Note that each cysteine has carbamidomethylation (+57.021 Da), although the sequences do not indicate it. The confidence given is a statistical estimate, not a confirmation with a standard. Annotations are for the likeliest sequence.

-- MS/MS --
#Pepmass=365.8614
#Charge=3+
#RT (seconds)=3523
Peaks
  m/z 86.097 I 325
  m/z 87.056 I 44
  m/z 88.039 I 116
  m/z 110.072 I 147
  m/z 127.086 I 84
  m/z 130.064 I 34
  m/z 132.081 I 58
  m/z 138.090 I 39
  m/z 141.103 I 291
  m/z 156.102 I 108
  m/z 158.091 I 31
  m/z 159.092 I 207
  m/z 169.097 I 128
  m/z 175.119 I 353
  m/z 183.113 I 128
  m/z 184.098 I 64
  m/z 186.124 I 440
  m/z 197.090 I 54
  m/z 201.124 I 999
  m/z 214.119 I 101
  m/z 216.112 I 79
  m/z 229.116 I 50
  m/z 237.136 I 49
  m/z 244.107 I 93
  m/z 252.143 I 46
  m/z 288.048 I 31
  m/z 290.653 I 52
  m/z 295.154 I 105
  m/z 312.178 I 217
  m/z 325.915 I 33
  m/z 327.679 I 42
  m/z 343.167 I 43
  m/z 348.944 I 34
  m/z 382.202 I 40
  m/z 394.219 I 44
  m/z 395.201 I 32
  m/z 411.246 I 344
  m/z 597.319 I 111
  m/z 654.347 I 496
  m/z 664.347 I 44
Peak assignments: 86.097 Imm-L/I; 87.056 Imm-N; 88.039 a1; 110.072 Imm-H; 158.091 y1-17; 159.092 Imm-W; 175.119 y1; 186.124 int. NV-28; 201.124 a2; 214.119 int. NV; 216.112 int. GW-28; 229.116 b2; 237.136 int. VH; 244.107 int. GW; 290.653 y4-17(2+); 295.154 y2-17; 312.178 y2; 327.679 y5(2+); 343.167 b3; 394.219 y3-17; 411.246 y3; 597.319 y4; 654.347 y5
Interpretation: DLNVGWVHR
Confidence in the match: firm, 99%
PTMs: none; Molecular formula: C49H74N16O13; Theoretical neutral mass: 1094.5621 Da; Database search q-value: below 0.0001; Protein match: 1,4-beta-N-acetylmuramidase, putative (lytC, A0A0H2ZNC0); Residues the ladder does not order: D1-L2

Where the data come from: Organisms in this study: Streptococcus pneumoniae TIGR4 and Streptococcus pneumoniae D39. Experimental condition: strain: TIGR4; genotype: wild type; material: cell lysate; extract: size-exclusion fractions 4-5, >10 kDa, SDS-PAGE band. Protease for the digest: trypsin. Spectra from Q Exactive HF.